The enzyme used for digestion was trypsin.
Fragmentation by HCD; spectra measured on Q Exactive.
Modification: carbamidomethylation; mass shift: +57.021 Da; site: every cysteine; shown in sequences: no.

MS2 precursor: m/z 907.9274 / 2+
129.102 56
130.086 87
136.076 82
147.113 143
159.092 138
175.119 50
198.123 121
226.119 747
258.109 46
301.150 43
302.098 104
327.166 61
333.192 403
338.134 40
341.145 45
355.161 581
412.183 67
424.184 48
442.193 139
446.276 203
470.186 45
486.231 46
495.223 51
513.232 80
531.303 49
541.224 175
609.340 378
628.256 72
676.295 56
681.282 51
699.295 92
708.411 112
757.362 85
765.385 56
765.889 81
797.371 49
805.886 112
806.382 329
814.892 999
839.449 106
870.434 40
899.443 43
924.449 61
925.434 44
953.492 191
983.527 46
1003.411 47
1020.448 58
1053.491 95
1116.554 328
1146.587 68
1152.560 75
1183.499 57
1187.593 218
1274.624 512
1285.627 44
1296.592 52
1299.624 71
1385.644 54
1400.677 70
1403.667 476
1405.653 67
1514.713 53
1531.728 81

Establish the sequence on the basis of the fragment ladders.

In neutral form, the 2+ precursor at m/z 907.9274 has a mass of 1813.840 Da.

The y ions, taken from the C-terminus, build up from water plus a proton (19.018):
y1 147.113: +128.095 = K
y2 333.192: +186.079 = W
y3 446.276: +113.084 = L/I
y4 609.340: +163.064 = Y
y5 708.411: +99.071 = V
y6 839.449: +131.038 = M
y7 953.492: +114.043 = N
y8 1116.554: +163.062 = Y
y9 1187.593: +71.039 = A
y10 1274.624: +87.031 = S
y11 1403.667: +129.043 = E
y12 1531.728: +128.061 = Q
Beyond the last y ion, up to the whole peptide (MH+): 283.12 = possibly P + W (order not shown)

b ladder from the N-terminus, baseline proton = 1.007:
b ion 412.183: +411.176 = a stretch that the mass alone does not identify
b ion 541.224: +129.041 = E
b ion 628.256: +87.032 = S
b ion 699.295: +71.039 = A

These steps get as far as (283.12 Da)QESAYNMVYLWK, leaving the gaps open. I and L are not distinguished.

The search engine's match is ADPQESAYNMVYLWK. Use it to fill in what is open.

Gap 283.12 -> ADP (283.117)
The peptide's calculated mass is 1813.835 Da.

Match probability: 99%
Fragment ions: 147.113 -> y1, 333.192 -> y2, 446.276 -> y3, 609.340 -> y4, 708.411 -> y5, 839.449 -> y6, 953.492 -> y7, 1116.554 -> y8, 1187.593 -> y9, 1274.624 -> y10, 1403.667 -> y11, 1531.728 -> y12, 814.892 -> y13(2+), 412.183 -> b4, 541.224 -> b5, 628.256 -> b6, 699.295 -> b7, 129.102 -> y1-H2O, 130.086 -> y1-NH3, 1385.644 -> y11-H2O, 757.362 -> y12-H2O(2+), 805.886 -> y13-H2O(2+), 806.382 -> y13-NH3(2+), 681.282 -> b7-H2O, 513.232 -> a5, 198.123 -> internal PQ-CO, 226.119 -> internal PQ, 258.109 -> internal QE, 341.145 -> internal DPQ, 355.161 -> internal PQE, 442.193 -> internal PQES, 470.186 -> internal DPQE, 676.295 -> internal PQESAY, 136.076 -> Y immonium, 159.092 -> W immonium